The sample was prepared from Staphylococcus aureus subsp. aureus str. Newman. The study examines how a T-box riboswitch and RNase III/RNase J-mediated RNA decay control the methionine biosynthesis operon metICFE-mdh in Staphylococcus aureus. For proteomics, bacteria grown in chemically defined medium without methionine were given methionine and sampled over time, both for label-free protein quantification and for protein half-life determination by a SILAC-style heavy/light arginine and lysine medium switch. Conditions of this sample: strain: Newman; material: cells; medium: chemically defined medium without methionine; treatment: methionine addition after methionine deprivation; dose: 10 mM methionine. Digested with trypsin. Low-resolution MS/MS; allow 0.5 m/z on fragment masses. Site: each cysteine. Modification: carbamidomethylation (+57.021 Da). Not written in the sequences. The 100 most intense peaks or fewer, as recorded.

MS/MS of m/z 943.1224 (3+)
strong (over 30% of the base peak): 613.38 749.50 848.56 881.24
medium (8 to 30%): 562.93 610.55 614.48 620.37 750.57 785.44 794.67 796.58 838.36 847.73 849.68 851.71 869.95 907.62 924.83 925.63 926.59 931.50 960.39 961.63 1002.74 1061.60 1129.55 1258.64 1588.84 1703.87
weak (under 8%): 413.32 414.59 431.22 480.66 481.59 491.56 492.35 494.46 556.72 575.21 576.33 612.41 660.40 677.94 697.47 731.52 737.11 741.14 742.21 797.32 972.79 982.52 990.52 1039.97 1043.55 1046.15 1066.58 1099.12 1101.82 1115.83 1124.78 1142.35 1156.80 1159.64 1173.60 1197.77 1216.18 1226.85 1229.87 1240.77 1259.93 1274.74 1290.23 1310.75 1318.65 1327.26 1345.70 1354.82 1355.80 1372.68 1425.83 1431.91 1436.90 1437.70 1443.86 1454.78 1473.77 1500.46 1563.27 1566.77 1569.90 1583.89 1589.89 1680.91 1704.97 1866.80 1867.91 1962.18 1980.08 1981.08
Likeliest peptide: GEETNR(+10.01)VEGFESGADDYIVK(+8.01)PFSPR(+10.01) [99%]
Formula: C104[13C]18H183N23[15N]10O43
Calculated mass: 2826.3455 Da
Explained intensity: 60%
Cleavages seen: 17 of 24
Observed mass: 2826.345 Da
Order taken from the database: G1-E2, T4-R6, E8-G9, F22-R25
Peak assignments:
| m/z | ion |
|---|---|
| 613.38 | y5 |
| 749.50 | y6 |
| 848.56 | y7 |
| 961.63 | y8 |
| 1124.78 | y9 |
| 562.93 | y9^2+ |
| 620.37 | y10^2+ |
| 1354.82 | y11 |
| 1425.83 | y12 |
| 1569.90 | y14 |
| 785.44 | y14^2+ |
| 838.36 | y22^3+ |
| 881.24 | y23^3+ |
| 697.47 | b6 |
| 796.58 | b7 |
| 982.52 | b9 |
| 1129.55 | b10 |
| 1258.64 | b11 |
| 1345.70 | b12 |
| 1473.77 | b14 |
| 1588.84 | b15 |
| 794.67 | b15^2+ |
| 1703.87 | b16 |
| 1866.80 | b17 |
| 990.52 | b18^2+ |
| 1039.97 | b19^2+ |
| 1156.80 | b21^2+ |
| 731.52 | y6-H2O |
| 1680.91 | y15-H2O |
| 1099.12 | b20-H2O^2+ |
| 925.63 | b8 or b17-NH3^2+ |
| 614.48 | y5 M+1 |
| 750.57 | y6 M+1 |
| 849.68 | y7 M+1 |
| 1355.80 | y11 M+1 |
| 1589.89 | b15 M+1 |
| 1704.97 | b16 M+1 |
| 1867.91 | b17 M+1 |